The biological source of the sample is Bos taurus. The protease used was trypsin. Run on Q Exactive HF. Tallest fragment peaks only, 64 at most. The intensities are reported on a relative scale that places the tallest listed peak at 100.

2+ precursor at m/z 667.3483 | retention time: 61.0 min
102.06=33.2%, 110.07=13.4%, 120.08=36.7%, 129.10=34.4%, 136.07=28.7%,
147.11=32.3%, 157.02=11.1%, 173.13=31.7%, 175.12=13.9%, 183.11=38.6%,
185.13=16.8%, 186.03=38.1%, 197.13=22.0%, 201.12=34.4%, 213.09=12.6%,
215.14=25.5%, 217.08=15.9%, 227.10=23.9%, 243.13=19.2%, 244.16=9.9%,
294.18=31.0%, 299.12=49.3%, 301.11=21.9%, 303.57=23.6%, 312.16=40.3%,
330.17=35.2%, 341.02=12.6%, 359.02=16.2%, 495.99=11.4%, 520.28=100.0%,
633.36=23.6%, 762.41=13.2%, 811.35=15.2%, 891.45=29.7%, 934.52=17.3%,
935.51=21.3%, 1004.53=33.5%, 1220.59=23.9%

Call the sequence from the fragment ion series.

Since the precursor at m/z 667.3483 has charge 2+, its neutral mass is 1332.682 Da.

The y-ion series, read from the C-terminus, with a start of 19.018 (water plus a proton):
y1 147.11: +128.09 = K
y2 294.18: +147.07 = F
y4 520.28: +226.10 = a gap that could be E + P
y5 633.36: +113.08 = L/I
y6 762.41: +129.05 = E
y7 891.45: +129.04 = E
y8 1004.53: +113.08 = L/I
y10 1220.59: +216.06 = a gap that could be D + T, or E + S
From the end of the y ladder to the whole peptide (MH+): 113.10 = L/I

b ladder, starting at 1.007 for a proton, read from the N-terminus:
b2 201.12: +200.11 = a gap that could be L/I + S, or T + V
b3 330.17: +129.05 = E

Given the precursor mass, the b ion at 201.12 and the y ion at 1220.59 break bonds that are 87.01 apart: S

Reading, N- to C-terminus: LSELEEL[226.10 Da]FK (unresolved stretches are given as masses). Leu and Ile weigh the same, so both are written L.

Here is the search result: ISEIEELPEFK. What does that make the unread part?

226.10 Da is PE, whose residues add up to 226.095.
The whole peptide comes to 1332.681 Da, against 1332.682 measured.

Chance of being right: 99%
Assigned peaks: 520.28: y4, 312.16: b3-H2O, 183.11: b2-H2O, 120.08: Imm-F, 330.17: b3, 201.12: b2, 129.10: y1-H2O, 1004.53: y8, 102.06: Imm-E, 147.11: y1, 173.13: a2, 294.18: y2, 891.45: y7, 215.14: EI-CO internal, 227.10: PE internal, 1220.59: y10, 633.36: y5, 243.13: EI internal, 217.08: SE internal, 762.41: y6